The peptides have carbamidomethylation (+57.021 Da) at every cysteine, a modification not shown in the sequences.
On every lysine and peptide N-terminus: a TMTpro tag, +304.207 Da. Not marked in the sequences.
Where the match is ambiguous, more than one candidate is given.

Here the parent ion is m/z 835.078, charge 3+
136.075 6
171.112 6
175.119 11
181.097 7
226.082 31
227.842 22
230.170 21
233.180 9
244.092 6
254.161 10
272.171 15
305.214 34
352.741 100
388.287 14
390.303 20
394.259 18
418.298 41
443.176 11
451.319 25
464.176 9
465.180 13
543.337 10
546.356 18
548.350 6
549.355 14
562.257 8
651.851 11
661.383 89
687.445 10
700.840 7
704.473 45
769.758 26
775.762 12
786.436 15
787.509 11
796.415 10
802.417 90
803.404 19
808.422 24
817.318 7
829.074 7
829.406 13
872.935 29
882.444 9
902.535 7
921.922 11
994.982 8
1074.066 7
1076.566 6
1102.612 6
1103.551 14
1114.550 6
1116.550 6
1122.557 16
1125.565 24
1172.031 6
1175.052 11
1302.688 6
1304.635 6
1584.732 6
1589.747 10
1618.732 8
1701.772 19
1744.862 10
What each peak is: {"352.741": "y3^2", "802.417": "precursor-H3PO4^3", "661.383": "b3", "704.473": "y3", "418.298": "b1", "305.214": "tag ion", "872.935": "y13-H3PO4^2", "451.319": "y1", "390.303": "a1", "1701.772": "b13-H3PO4", "394.259": "y4-H3PO4^2", "546.356": "b2", "1103.551": "b7", "829.406": "precursor-NH3^3", "651.851": "y9-H3PO4^2", "443.176": "int DPTE", "921.922": "y13^2", "787.509": "y4-H3PO4", "1744.862": "y13-H3PO4", "687.445": "y3-NH3", "254.161": "int PR", "1618.732": "b12", "829.074": "precursor-H2O^3", "700.840": "y9^2", "902.535": "y5-H3PO4", "244.092": "int QD", "1102.612": "y7-H3PO4", "1302.688": "y9-H3PO4"}
Peptide: IQDPTEDAEAEDT[Phospho]PRK
Probability correct: 99%
Elemental formula: C90[13C]14H170N23[15N]4O41P
Theoretical neutral mass: 2502.2136 Da
Bonds covered: 7 of 15
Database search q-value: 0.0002
From protein: Histone-lysine N-methyltransferase NSD2 (NSD2, O96028)
Location: 532-547
Order not shown by the fragments: P4-D7, A8-D12, P14-R15

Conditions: Sample species: Homo sapiens. Recorded for this sample: method: TMTpro 18-plex, Orbitrap HCD MS2. Digestion enzyme: trypsin. Fragment ions were generated by HCD.